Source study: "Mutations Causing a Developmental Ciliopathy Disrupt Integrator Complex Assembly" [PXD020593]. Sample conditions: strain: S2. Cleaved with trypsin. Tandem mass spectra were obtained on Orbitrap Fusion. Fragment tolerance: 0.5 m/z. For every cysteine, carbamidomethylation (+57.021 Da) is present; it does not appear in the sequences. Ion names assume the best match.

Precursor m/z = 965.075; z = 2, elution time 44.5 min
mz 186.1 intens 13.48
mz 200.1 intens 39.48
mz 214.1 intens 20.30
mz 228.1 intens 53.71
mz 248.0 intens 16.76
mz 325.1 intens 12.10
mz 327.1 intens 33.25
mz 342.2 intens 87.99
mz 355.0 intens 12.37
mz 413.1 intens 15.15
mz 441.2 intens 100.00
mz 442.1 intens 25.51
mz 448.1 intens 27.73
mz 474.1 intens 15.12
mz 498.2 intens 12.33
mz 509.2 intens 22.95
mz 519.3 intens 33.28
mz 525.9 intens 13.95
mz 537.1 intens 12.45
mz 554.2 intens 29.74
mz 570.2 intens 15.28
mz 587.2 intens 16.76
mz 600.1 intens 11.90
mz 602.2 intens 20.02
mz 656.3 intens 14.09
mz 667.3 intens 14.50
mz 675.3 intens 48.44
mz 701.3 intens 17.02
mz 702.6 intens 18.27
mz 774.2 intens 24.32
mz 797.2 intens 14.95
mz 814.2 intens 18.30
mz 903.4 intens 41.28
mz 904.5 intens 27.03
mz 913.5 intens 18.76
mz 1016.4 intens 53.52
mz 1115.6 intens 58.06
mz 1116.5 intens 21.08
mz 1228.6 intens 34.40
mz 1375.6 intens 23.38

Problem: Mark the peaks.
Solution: y2 248.0, y4 448.1, y5 519.3, y7 675.3, y8 774.2, y9 903.4, y10 1016.4, y10^2 509.2, y11 1115.6, y12 1228.6, y13 1375.6, b2 228.1, b3 342.2, b4 441.2, b5 554.2, b6 701.3, b7 814.2, b8 913.5, b3-NH3 325.1, b5-NH3 537.1, b7-NH3 797.2, a2 200.1, a4 413.1, b4 iso1 442.1, y9 iso1 904.5, y11 iso1 1116.5

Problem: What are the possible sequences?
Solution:
* NINVIFIVLEVGVATVTK (prob. 0.99)

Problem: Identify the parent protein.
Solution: SOSS complex subunit B homolog (CG5181, Q9VM17, Drosophila melanogaster), residues 18 to 35.

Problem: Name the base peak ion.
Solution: The annotation at m/z 441.2 is b4, which stands for the first 4 residues (NINV), charge 1+.